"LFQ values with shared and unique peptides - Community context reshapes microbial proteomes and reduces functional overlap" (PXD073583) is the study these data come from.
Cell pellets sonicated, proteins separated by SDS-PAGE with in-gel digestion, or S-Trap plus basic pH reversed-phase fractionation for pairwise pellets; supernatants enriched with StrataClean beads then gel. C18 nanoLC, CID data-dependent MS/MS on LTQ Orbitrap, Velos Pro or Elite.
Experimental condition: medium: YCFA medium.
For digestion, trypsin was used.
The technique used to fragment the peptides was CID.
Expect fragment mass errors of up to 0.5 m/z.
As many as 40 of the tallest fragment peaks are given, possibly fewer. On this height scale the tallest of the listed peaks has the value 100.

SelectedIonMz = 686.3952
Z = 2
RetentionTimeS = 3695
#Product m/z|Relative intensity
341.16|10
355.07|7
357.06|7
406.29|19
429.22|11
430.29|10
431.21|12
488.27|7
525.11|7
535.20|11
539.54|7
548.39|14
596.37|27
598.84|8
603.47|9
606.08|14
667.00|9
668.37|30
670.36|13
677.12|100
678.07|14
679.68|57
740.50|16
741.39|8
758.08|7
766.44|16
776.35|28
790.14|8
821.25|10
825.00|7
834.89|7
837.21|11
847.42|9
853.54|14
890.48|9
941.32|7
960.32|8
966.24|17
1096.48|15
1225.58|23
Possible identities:
  VVNVLAGIAESATK - 0.99
Chemical formula: C60H106N16O20
Calculated monoisotopic mass: 1370.7769 Da
Cleavages seen: 7 of 13
Source protein: Adenylosuccinate lyase (SAMN02745229_01480, A0A1M5YGV9)
Organism: Butyrivibrio fibrisolvens
Order taken from the database: V1-V4, G7-I8, S11-T13
Peak assignments: 406.29 is y4 | 525.11 is b5 | 535.20 is y5 | 596.37 is b6 | 606.08 is y6 | 677.12 is precursor-H2O 2+ | 766.44 is b8 | 776.35 is y8 | 847.42 is y9 | 960.32 is y10 | 1225.58 is b13